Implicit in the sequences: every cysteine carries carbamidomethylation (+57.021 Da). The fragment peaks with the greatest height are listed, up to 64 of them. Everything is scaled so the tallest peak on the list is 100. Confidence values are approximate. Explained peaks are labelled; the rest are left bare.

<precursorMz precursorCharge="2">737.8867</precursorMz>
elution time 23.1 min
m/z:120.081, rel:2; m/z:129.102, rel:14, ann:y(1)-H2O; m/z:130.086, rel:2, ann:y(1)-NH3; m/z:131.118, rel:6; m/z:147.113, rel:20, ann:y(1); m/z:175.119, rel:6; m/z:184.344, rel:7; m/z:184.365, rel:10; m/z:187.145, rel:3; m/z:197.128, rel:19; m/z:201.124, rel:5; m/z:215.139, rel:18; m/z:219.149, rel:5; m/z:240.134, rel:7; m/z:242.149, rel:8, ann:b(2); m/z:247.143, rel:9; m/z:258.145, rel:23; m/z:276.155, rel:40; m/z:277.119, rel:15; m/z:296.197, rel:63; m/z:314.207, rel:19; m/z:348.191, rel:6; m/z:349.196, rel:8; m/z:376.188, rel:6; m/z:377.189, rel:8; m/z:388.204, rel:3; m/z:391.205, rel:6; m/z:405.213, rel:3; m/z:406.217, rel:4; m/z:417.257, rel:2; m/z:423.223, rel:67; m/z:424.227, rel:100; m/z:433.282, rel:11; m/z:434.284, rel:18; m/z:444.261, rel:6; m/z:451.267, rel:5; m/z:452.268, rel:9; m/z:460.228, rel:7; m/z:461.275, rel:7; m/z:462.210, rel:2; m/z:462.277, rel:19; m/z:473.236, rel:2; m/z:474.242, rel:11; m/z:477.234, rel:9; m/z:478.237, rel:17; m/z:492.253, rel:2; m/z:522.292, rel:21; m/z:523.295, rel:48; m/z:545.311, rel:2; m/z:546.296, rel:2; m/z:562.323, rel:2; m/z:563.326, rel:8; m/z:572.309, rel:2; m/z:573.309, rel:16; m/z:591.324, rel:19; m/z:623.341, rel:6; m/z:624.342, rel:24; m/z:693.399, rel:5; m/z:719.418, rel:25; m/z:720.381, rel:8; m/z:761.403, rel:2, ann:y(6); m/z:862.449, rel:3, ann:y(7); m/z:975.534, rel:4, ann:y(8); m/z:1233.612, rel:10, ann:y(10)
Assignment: LQEELTLEEKDK, 0.90
Mods: none
Calculated monoisotopic mass: 1473.7563 Da
Bonds covered: 5 of 11
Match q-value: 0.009
Taxon: Psylliodes chrysocephalus
Measured neutral mass: 1473.759 Da
Order taken from the database: L1-Q2, L7-D11

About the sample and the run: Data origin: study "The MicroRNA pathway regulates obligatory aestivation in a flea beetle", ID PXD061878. Organism of origin: Psylliodes chrysocephalus. Experimental condition: material: whole body, adult females (pool of 4). The peptides result from digestion with trypsin. Precursors were fragmented using HCD; instrument: Q Exactive.